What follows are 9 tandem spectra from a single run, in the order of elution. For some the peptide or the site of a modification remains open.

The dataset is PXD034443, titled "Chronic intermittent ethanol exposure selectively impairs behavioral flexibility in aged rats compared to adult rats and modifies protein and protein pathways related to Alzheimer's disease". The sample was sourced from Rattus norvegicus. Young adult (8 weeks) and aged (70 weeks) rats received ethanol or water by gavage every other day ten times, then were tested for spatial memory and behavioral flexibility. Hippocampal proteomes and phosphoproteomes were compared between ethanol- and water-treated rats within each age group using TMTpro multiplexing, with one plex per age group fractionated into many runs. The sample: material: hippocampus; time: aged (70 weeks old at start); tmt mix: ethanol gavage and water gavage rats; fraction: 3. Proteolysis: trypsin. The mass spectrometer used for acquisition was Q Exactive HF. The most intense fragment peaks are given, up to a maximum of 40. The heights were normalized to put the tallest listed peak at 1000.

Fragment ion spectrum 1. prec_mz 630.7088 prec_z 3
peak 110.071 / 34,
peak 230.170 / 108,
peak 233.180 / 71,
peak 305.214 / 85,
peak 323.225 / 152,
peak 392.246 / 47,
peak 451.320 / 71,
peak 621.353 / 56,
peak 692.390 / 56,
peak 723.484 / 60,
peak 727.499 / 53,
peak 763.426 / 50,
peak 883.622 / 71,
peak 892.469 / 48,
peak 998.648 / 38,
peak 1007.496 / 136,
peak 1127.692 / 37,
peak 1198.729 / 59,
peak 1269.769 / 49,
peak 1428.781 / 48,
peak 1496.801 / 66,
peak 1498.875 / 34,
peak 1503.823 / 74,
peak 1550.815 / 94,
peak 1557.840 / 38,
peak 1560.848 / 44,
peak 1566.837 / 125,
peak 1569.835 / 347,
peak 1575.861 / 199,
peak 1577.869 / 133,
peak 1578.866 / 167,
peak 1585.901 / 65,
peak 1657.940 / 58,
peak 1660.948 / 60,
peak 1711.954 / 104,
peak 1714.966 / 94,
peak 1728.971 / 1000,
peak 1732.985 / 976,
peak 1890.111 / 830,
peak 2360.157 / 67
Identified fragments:
451.32	y1
883.62	y2
998.65	y3
1127.69	y4
1198.73	y5
1269.77	y6
1498.88	y8
392.25	b1
621.35	b3
692.39	b4
763.43	b5
892.47	b6
1007.50	b7
1890.11	parent
305.21	cleaved tag
Assignment: [+304.2071]-STQAAEDK[+304.2071]K[+304.2071]
Estimated confidence: strong

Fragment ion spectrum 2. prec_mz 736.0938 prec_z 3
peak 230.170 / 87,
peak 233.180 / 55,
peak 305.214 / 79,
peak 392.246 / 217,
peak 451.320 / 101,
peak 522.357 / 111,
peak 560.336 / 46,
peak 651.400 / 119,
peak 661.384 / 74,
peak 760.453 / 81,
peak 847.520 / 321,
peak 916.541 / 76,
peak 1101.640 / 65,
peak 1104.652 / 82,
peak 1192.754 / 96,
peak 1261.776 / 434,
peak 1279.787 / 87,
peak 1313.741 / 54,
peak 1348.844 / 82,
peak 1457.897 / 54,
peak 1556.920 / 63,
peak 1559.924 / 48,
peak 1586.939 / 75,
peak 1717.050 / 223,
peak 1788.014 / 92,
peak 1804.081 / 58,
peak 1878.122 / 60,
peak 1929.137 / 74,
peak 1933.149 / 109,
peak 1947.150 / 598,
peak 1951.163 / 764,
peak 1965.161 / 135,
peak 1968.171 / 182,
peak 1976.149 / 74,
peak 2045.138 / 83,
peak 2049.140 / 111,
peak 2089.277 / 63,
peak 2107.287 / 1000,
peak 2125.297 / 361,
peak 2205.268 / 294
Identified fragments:
451.32	y1
522.36	y2
651.40	y3
847.52	y5
392.25	b1
560.34	b3
661.38	b4
760.45	b5
1192.75	b6
916.54	y6-H3PO4
1348.84	y7-H3PO4
1717.05	y11-H3PO4
1261.78	b7-H3PO4
1457.90	b9-H3PO4
1586.94	b10-H3PO4
305.21	cleaved tag
Assignment: [+304.2071]-SPATVK[+304.2071]S[+79.9663]PVEAK[+304.2071]
Estimated confidence: very strong

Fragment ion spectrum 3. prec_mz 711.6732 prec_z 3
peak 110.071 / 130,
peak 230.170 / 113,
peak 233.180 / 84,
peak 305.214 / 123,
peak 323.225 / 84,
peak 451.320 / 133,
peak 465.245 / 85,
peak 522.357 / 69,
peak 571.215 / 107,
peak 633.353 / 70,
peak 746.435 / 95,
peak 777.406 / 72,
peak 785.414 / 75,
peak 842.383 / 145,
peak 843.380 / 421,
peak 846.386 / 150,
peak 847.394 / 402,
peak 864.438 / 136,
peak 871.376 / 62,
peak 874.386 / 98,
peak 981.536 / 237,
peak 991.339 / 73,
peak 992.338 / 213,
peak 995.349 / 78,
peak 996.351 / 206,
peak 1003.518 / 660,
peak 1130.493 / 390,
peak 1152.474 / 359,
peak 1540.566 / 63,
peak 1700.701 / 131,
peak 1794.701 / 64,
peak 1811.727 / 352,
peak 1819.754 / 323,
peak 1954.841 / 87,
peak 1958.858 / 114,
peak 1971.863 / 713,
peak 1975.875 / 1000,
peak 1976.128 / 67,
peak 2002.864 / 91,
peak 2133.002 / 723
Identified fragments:
451.32	y1
785.41	y4
981.54	y6
465.25	b1
1152.47	b6
2133.00	parent
305.21	cleaved tag
Assignment: [+304.2071]-C[+57.0215]YNC[+57.0215]LDPVSSC[+57.0215]K[+304.2071] with a sodium ion in place of a proton (+21.982 Da) (unlocalised)
Estimated confidence: weak

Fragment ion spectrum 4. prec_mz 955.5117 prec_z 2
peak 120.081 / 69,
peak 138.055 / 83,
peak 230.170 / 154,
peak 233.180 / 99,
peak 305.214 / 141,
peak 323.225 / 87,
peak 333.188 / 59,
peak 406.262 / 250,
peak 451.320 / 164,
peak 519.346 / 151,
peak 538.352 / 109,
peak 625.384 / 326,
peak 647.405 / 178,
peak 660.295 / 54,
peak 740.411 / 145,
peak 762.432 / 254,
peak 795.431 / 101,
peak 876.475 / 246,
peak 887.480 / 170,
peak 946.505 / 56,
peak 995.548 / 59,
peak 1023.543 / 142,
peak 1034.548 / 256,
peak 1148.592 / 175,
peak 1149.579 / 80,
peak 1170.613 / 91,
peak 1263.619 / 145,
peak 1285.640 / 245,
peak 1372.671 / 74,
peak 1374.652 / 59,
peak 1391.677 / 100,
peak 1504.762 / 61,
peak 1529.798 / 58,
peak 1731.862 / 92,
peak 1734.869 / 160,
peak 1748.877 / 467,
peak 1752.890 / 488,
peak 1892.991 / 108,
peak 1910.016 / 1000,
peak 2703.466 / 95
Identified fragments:
451.32	y1
538.35	y2
625.38	y3
740.41	y4
887.48	y5
1034.55	y6
1148.59	y7
1263.62	y8
1391.68	y9
1504.76	y10
406.26	b1
519.35	b2
647.41	b3
762.43	b4
876.48	b5
1023.54	b6
1170.61	b7
1285.64	b8
1372.67	b9
1374.65	y9-NH3
995.55	a6
946.51	parent-H2O^2
1910.02	parent
120.08	imm F
305.21	cleaved tag
Assignment: [+304.2071]-TIQN[+0.9840]NFFDSSK[+304.2071]
Estimated confidence: very strong

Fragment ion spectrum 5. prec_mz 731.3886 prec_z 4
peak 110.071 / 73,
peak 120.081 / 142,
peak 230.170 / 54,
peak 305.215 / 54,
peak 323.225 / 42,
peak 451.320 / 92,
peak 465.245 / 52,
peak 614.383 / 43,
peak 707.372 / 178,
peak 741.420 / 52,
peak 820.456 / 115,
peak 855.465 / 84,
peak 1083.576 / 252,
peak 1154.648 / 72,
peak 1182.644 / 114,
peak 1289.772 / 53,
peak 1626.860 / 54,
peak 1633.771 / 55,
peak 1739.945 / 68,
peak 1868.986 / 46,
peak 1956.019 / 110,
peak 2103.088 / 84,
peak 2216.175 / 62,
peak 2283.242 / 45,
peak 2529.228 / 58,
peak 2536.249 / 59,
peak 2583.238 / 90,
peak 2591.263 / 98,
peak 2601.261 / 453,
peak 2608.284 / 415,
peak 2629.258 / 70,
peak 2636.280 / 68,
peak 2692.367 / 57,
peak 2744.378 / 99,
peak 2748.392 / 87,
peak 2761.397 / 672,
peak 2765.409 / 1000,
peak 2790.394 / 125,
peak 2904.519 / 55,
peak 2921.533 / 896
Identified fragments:
451.32	y1
614.38	y2
1289.77	y5
1626.86	y8
1739.95	y9
1868.99	y10
1956.02	y11
2103.09	y12
2216.18	y13
465.25	b1
707.37	b3
820.46	b4
1633.77	b11
120.08	imm F
305.22	cleaved tag
Assignment: [+304.2071]-C[+57.0215]LELFSELAEDK[+304.2071]ENYK[+304.2071], carrying a sodium ion in place of a proton (+21.982 Da) at an undetermined site
Estimated confidence: strong

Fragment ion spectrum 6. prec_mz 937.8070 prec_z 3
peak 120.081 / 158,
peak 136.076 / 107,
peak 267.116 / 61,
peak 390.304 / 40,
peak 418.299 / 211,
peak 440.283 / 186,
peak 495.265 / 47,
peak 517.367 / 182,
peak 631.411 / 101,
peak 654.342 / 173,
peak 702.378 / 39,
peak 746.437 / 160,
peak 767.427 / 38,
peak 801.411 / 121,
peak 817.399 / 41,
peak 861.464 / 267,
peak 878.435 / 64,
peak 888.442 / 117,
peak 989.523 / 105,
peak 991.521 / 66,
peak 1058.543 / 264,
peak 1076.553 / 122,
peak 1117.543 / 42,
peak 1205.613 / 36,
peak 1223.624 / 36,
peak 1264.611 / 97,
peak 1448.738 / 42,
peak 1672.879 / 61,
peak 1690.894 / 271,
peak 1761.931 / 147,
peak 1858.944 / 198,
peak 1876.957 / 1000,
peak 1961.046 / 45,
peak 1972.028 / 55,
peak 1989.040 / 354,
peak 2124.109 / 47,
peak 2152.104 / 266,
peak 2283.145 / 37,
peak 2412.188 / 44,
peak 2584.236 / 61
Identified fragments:
817.40	y7
1117.54	y10
1264.61	y11
878.44	b5
991.52	b6
1448.74	b10
120.08	imm F
Assignment: [+304.2071]-VQC[+57.0215]EGLSEQLVFNSVTNC[+57.0215]LGPR
Estimated confidence: strong

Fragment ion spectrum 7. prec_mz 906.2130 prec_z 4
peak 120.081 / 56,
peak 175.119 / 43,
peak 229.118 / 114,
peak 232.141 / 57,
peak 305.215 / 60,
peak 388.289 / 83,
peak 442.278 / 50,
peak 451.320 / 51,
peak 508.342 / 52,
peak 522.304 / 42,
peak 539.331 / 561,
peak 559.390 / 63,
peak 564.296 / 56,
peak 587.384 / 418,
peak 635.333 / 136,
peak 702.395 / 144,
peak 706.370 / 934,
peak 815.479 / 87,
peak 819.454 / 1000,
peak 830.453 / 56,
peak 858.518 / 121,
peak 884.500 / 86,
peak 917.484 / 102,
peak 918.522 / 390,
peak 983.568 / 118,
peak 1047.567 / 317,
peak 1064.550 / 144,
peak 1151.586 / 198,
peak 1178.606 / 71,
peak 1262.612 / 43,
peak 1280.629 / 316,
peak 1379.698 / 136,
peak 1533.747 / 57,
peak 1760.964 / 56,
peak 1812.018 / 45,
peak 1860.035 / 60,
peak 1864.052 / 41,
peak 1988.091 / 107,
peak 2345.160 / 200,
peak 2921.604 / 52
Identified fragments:
175.12	y1
232.14	y2
442.28	y4
539.33	y5
702.40	y6
830.45	y7
917.48	y8
1064.55	y9
1151.59	y10
1280.63	y11
1379.70	y12
2345.16	y18
564.30	b3
635.33	b4
706.37	b5
819.45	b6
918.52	b7
1047.57	b8
1178.61	b9
1864.05	b13
522.30	y5-NH3
1262.61	y11-H2O
1533.75	b23-NH3^2
229.12	int(VE)
587.38	int(PGK[+304.2071])
815.48	int(PGK[+304.2071]PM)
120.08	imm F
305.22	cleaved tag
Assignment: [+304.2071]-SGDAAIVEMVPGK[+304.2071]PMC[+47.9847]VESFSQYPPLGR
Estimated confidence: strong

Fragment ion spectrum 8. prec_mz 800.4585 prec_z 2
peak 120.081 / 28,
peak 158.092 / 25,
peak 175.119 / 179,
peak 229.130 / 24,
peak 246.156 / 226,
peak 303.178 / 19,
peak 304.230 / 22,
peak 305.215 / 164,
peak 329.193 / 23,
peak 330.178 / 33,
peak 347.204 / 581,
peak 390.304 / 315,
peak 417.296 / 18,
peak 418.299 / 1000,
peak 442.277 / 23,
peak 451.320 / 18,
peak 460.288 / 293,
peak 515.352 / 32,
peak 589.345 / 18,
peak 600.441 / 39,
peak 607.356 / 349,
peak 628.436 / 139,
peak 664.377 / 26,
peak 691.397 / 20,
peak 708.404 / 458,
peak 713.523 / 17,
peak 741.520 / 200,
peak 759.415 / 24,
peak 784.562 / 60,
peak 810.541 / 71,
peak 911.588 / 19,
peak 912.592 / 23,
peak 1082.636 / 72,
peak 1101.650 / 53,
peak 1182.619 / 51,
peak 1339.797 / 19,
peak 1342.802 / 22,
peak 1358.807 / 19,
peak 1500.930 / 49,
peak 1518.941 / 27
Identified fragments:
175.12	y1
246.16	y2
347.20	y3
460.29	y4
607.36	y5
708.40	y6
1182.62	y10
418.30	b1
515.35	b2
628.44	b3
741.52	b4
158.09	y1-NH3
229.13	y2-NH3
329.19	y3-H2O
330.18	y3-NH3
442.28	y4-H2O
589.35	y5-H2O
390.30	a1
600.44	a3
713.52	a4
120.08	imm F
305.22	cleaved tag
Assignment: [+304.2071]-IPILC[+47.9847]TFLTAR
Estimated confidence: strong

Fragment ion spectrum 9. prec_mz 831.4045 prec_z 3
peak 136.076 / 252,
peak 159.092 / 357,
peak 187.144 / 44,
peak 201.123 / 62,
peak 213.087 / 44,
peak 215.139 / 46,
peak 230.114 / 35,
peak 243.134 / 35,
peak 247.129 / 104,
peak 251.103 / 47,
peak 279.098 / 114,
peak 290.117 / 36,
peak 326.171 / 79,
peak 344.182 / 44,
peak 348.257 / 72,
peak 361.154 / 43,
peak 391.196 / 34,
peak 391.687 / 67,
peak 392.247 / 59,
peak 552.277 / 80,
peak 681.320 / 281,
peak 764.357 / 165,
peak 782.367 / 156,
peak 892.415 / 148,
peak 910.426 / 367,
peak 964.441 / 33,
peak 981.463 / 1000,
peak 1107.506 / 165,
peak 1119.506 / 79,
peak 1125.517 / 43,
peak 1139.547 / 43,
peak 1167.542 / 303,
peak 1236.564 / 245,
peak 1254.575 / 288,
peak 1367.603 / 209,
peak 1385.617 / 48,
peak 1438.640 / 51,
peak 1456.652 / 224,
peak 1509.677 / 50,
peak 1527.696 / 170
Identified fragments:
247.13	y2
392.25	b1
552.28	b2
681.32	b3
782.37	b4
910.43	b5
981.46	b6
1167.54	b7
1254.58	b8
1385.62	b9
1456.65	b10
1527.70	b11
764.36	b4-H2O
892.42	b5-H2O
964.44	b6-NH3
1236.56	b8-H2O
1367.60	b9-H2O
1438.64	b10-H2O
1509.68	b11-H2O
1139.55	a7
187.14	int(TL-CO)
215.14	int(TL)
230.11	int(TQ)
243.13	int(LE)
251.10	int(YD-CO)
279.10	int(YD)
290.12	int(SMA)
326.17	int(LET-H2O)
344.18	int(LET)
361.15	int(SMAA)
136.08	imm Y
159.09	imm W
Assignment: [+304.2071]-SC[+57.0215]ETQAWSMAAVLETLYDL
Estimated confidence: very strong